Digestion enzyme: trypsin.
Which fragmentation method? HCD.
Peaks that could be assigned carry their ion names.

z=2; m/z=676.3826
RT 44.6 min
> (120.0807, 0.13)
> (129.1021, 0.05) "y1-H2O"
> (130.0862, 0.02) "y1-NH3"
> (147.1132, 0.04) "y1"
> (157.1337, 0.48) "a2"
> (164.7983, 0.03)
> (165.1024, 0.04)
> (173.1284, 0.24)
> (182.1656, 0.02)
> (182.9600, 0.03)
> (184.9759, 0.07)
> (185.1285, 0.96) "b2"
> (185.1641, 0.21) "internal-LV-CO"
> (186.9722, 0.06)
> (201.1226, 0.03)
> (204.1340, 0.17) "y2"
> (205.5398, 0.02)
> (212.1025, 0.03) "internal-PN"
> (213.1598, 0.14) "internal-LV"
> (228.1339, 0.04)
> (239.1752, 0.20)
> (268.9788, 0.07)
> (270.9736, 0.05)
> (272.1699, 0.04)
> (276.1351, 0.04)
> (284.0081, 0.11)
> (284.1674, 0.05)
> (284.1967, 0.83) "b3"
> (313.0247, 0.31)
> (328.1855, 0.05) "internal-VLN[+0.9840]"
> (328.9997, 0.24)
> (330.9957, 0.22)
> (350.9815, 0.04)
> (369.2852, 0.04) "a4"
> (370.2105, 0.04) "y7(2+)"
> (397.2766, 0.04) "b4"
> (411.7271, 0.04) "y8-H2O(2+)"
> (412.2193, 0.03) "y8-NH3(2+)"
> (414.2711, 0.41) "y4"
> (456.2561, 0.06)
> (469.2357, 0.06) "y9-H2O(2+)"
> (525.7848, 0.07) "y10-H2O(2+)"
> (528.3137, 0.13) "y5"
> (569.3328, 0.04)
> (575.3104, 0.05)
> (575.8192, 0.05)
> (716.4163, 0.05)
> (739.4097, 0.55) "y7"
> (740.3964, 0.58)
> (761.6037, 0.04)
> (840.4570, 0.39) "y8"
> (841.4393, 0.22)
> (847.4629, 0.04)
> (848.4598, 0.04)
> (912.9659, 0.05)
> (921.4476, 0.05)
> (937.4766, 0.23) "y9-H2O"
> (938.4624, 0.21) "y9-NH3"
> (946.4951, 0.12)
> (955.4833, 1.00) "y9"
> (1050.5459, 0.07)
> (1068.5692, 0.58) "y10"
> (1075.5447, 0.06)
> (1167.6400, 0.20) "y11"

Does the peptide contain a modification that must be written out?
Yes, deamidation on N5.

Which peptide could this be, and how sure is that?
ALVLN[+0.9840]TPNNPLGK
Probability correct: 0.90
Competing matches: ALVLNTPN[+0.9840]NPLGK (0.10)

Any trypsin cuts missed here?
None were missed.